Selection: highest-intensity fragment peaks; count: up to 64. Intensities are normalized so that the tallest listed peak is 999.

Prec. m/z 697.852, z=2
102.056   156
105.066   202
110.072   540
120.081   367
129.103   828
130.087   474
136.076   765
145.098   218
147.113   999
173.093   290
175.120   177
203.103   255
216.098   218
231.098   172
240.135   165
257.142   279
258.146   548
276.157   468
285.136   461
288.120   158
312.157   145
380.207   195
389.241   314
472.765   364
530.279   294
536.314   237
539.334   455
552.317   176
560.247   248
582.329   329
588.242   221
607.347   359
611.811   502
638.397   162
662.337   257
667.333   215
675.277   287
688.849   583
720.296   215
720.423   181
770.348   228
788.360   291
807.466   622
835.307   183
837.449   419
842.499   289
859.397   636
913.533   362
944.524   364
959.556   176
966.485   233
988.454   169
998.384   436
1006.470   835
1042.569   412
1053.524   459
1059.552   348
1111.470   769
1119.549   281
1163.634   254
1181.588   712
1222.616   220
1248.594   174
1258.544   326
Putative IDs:
* ATYDHSIAFLEK - 99%
PTMs: none; Elemental formula: C64H95N15O20; Intensity explained: 59%; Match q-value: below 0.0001; Protein match: DUF763 domain-containing protein (SAMN02745219_01646, A0A1M6G6A5); Neutral mass: 1393.689 Da
Fragment assignments: 102.056 [Imm-E], 110.072 [Imm-H], 120.081 [Imm-F], 129.103 [y1-H2O], 130.087 [y1-NH3], 136.076 [Imm-Y], 145.098 [a2], 147.113 [y1], 173.093 [b2], 258.146 [y2-H2O], 276.157 [y2], 389.241 [y3], 472.765 [y8++], 530.279 [y9++], 536.314 [y4], 560.247 [a5], 588.242 [b5], 607.347 [y5], 611.811 [y10++], 662.337 [y11++], 675.277 [b6], 688.849 [parent-H2O++], 770.348 [b7-H2O], 788.360 [b7], 807.466 [y7], 859.397 [b8], 944.524 [y8], 988.454 [b9-H2O], 1006.470 [b9], 1059.552 [y9], 1119.549 [b10], 1222.616 [y10], 1248.594 [b11]

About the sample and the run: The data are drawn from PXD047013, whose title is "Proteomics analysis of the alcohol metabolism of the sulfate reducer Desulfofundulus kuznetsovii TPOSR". The sample derives from Desulfofundulus sp. TPOSR. The sample: strain: TPOSR (DSM 110707); genome: GCF_011393055.1; material: cells; treatment: lactate (20 mM) as electron donor; time: mid-exponential phase. Proteins were cut into peptides with trypsin. MS/MS on Orbitrap Exploris 480, fragmentation by HCD.